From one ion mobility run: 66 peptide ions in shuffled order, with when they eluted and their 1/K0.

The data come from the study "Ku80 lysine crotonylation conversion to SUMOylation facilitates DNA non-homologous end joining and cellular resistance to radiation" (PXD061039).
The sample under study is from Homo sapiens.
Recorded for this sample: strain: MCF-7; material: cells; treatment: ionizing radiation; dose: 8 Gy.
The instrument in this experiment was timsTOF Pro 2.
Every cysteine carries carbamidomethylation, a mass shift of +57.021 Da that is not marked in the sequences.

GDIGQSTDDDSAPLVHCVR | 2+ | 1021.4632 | 23.6 min | 1.176
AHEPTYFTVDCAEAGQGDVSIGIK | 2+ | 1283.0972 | 48.3 min | 1.295
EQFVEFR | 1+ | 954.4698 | 25.7 min | 1.270
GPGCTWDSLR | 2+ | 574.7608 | 22.4 min | 0.883
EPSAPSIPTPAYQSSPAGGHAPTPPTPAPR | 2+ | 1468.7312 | 37.5 min | 1.353
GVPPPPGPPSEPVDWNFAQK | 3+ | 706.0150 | 53.7 min | 0.910
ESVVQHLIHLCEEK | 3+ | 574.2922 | 38.8 min | 0.809
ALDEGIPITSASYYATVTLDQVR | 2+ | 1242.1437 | 78.1 min | 1.314
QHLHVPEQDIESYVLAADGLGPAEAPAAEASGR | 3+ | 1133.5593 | 62.2 min | 1.089
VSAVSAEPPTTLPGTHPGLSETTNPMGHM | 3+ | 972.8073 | 47.9 min | 1.031
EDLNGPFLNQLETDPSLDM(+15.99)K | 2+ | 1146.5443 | 62.0 min | 1.241
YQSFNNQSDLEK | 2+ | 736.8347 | 12.6 min | 1.008
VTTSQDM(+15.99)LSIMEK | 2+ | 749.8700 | 45.6 min | 1.052
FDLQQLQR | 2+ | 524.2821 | 31.6 min | 0.866
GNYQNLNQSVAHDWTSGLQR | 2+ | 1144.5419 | 37.1 min | 1.228
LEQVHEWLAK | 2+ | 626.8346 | 21.7 min | 0.933
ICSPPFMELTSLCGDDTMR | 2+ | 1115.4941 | 72.9 min | 1.222
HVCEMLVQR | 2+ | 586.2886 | 9.8 min | 0.927
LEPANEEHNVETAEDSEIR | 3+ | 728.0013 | 21.0 min | 0.917
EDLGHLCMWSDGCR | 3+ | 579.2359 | 37.9 min | 0.844
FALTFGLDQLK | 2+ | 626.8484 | 67.2 min | 0.966
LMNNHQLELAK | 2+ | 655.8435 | 13.4 min | 0.990
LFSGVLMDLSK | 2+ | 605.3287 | 60.6 min | 0.917
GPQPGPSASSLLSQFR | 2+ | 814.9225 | 51.3 min | 1.056
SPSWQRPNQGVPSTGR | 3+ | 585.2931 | 11.7 min | 0.800
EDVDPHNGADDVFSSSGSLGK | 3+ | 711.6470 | 29.8 min | 0.881
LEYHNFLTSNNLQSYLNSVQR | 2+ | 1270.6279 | 63.4 min | 1.322
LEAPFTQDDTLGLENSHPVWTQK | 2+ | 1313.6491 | 57.6 min | 1.331
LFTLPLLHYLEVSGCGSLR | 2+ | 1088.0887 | 82.2 min | 1.306
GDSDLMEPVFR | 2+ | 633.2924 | 43.1 min | 0.934
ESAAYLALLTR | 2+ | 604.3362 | 51.7 min | 0.921
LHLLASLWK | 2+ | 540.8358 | 47.1 min | 0.886
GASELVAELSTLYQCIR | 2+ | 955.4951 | 82.8 min | 1.249
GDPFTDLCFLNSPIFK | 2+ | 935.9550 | 83.7 min | 1.130
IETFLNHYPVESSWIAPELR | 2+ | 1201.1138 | 70.2 min | 1.316
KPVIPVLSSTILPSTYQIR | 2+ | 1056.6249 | 66.1 min | 1.232
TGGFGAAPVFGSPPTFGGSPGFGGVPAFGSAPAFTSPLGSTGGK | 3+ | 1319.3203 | 83.5 min | 1.157
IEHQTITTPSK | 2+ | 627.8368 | 5.9 min | 0.940
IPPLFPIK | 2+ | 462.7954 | 52.5 min | 0.817
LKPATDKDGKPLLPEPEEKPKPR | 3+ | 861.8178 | 8.7 min | 1.009
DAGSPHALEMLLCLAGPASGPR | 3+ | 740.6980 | 76.4 min | 0.893
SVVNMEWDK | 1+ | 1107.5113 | 28.8 min | 1.328
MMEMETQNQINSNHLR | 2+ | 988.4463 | 20.6 min | 1.199
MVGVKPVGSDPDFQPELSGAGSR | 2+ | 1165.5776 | 38.8 min | 1.256
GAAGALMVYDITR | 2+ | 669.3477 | 47.1 min | 1.000
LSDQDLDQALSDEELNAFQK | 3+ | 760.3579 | 63.4 min | 0.993
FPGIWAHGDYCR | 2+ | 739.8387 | 31.4 min | 1.023
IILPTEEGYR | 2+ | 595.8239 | 32.0 min | 0.940
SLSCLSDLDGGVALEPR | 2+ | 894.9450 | 55.7 min | 1.235
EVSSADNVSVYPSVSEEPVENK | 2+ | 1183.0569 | 35.5 min | 1.244
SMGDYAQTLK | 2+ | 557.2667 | 18.5 min | 0.896
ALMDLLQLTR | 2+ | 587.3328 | 71.0 min | 0.906
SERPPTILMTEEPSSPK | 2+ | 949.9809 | 27.6 min | 1.144
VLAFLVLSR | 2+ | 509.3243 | 62.2 min | 0.871
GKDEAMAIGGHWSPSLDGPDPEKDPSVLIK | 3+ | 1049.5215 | 49.1 min | 1.101
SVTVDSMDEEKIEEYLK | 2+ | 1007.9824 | 51.4 min | 1.258
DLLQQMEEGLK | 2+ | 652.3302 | 64.7 min | 0.953
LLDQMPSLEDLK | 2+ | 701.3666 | 58.7 min | 1.020
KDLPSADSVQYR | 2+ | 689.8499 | 11.8 min | 0.985
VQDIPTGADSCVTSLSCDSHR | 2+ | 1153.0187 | 28.4 min | 1.227
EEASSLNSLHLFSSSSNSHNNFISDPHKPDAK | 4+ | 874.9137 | 35.5 min | 1.057
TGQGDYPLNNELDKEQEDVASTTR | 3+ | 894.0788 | 34.1 min | 0.990
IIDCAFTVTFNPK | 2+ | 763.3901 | 53.2 min | 1.059
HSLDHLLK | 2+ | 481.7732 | 8.1 min | 0.858
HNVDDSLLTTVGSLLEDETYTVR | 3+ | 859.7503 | 83.4 min | 0.983
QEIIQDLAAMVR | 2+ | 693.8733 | 68.2 min | 0.966